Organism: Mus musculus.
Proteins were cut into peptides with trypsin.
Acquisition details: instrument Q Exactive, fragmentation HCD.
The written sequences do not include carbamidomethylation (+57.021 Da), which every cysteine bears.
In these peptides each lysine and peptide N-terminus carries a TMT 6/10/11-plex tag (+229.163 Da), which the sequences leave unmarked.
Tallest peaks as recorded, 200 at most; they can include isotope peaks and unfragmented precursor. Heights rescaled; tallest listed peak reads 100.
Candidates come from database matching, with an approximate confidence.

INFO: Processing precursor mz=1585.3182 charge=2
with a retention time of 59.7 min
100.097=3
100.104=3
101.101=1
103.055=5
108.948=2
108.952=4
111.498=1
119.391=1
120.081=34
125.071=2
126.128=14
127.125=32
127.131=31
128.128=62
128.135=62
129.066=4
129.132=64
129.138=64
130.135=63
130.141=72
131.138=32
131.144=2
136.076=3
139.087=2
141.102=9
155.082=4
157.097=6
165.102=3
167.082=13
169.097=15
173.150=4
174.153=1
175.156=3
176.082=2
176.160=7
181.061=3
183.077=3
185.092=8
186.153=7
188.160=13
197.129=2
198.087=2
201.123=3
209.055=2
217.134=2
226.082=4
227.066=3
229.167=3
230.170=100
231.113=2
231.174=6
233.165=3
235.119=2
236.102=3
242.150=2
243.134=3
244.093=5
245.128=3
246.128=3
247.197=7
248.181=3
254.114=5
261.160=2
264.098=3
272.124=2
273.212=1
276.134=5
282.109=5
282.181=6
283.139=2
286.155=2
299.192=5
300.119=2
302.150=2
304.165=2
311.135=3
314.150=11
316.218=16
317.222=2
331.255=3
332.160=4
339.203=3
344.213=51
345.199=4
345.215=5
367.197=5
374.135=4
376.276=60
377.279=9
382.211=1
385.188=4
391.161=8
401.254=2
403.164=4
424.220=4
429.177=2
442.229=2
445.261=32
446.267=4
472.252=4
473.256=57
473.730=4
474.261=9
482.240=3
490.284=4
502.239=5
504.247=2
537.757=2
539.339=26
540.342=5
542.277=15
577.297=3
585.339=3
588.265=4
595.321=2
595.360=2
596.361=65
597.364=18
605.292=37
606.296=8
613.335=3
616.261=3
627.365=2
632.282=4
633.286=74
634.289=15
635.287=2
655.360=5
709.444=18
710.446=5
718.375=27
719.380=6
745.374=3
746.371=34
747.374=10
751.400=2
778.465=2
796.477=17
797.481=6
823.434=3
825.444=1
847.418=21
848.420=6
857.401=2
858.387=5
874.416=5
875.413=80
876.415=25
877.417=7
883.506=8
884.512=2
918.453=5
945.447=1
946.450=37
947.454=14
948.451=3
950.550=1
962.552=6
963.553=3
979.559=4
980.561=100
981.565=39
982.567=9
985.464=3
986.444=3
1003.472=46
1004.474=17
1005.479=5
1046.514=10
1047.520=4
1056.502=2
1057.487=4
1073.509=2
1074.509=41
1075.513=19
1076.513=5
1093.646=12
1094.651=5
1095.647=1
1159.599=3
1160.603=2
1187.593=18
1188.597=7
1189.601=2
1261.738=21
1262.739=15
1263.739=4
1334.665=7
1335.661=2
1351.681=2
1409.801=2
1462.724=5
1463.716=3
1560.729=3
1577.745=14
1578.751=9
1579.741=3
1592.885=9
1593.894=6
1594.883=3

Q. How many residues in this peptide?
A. The peptide is 25 residues long.

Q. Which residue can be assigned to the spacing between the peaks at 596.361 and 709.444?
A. The residue mass of leucine or isoleucine (L/I) is 113.084, which matches the gap of 113.083.

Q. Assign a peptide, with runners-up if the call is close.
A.
1) NECLEAGALFQDPSFPALPSSLGYK (99%)

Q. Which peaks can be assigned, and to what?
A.
- 120.081: imm F
- 126.128: tag reporter
- 127.125: tag reporter
- 127.131: tag reporter
- 128.128: tag reporter
- 128.135: tag reporter
- 129.066: internal-AG
- 129.132: tag reporter
- 129.138: tag reporter
- 130.135: tag reporter
- 130.141: tag reporter
- 131.138: tag reporter
- 131.144: tag reporter
- 136.076: imm Y
- 141.102: internal-PA-CO
- 157.097: internal-PS-CO
- 167.082: internal-PS-H2O
- 169.097: internal-PA
- 185.092: internal-PS
- 201.123: internal-SL
- 217.134: internal-FP-CO
- 230.170: whole tag
- 231.174: whole tag iso1
- 233.165: internal-LF-CO
- 242.150: internal-GAL
- 243.134: internal-LE
- 244.093: internal-QD
- 245.128: internal-FP
- 254.114: internal-PSS-H2O
- 261.160: internal-LF
- 272.124: internal-PSS
- 276.134: internal-FQ
- 282.109: internal-DPS-H2O
- 282.181: internal-PAL
- 300.119: internal-DPS
- 314.150: internal-PSF-H2O
- 316.218: a(1)+
- 317.222: a(1)+ iso1
- 332.160: internal-PSF
- 344.213: b(1)+
- 345.215: b(1)+ iso1
- 376.276: y(1)+
- 377.279: y(1)+ iso1
- 391.161: internal-FQD
- 403.164: internal-ECL
- 442.229: internal-PSSLG
- 445.261: a(2)+
- 446.267: a(2)+ iso1
- 473.256: b(2)+
- 474.261: b(2)+ iso1
- 504.247: internal-LFQD
- 539.339: y(2)+
- 540.342: y(2)+ iso1
- 596.361: y(3)+
- 597.364: y(3)+ iso1
- 605.292: a(3)+
- 606.296: a(3)+ iso1
- 613.335: internal-PSFPAL
- 616.261: b(3)-NH3+
- 633.286: b(3)+
- 634.289: b(3)+ iso1
- 635.287: b(3)+ iso2
- 709.444: y(4)+
- 710.446: y(4)+ iso1
- 718.375: a(4)+
- 719.380: a(4)+ iso1
- 746.371: b(4)+
- 747.374: b(4)+ iso1
- 778.465: y(5)-H2O+
- 796.477: y(5)+
- 797.481: y(5)+ iso1
- 847.418: a(5)+
- 848.420: a(5)+ iso1
- 857.401: b(5)-H2O+
- 858.387: b(5)-NH3+
- 875.413: b(5)+
- 876.415: b(5)+ iso1
- 877.417: b(5)+ iso2
- 883.506: y(6)+
- 884.512: y(6)+ iso1
- 918.453: a(6)+
- 946.450: b(6)+
- 947.454: b(6)+ iso1
- 948.451: b(6)+ iso2
- 962.552: y(7)-H2O+
- 963.553: y(7)-H2O+ iso1
- 980.561: y(7)+
- 981.565: y(7)+ iso1
- 982.567: y(7)+ iso2
- 985.464: b(7)-H2O+
- 986.444: b(7)-NH3+
- 1003.472: b(7)+
- 1004.474: b(7)+ iso1
- 1005.479: b(7)+ iso2
- 1046.514: a(8)+
- 1047.520: a(8)+ iso1
- 1056.502: b(8)-H2O+
- 1057.487: b(8)-NH3+
- 1074.509: b(8)+
- 1075.513: b(8)+ iso1
- 1076.513: b(8)+ iso2
- 1093.646: y(8)+
- 1094.651: y(8)+ iso1
- 1095.647: y(8)+ iso2
- 1159.599: a(9)+
- 1160.603: a(9)+ iso1
- 1187.593: b(9)+
- 1188.597: b(9)+ iso1
- 1189.601: b(9)+ iso2
- 1261.738: y(10)+
- 1262.739: y(10)+ iso1
- 1263.739: y(10)+ iso2
- 1334.665: b(10)+
- 1335.661: b(10)+ iso1
- 1462.724: b(11)+
- 1463.716: b(11)+ iso1
- 1560.729: b(12)-NH3+
- 1577.745: b(12)+
- 1578.751: b(12)+ iso1
- 1579.741: b(12)+ iso2
- 1592.885: y(13)+
- 1593.894: y(13)+ iso1

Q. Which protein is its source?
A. Calpain-2 catalytic subunit (Capn2, O08529), residues 37 to 61.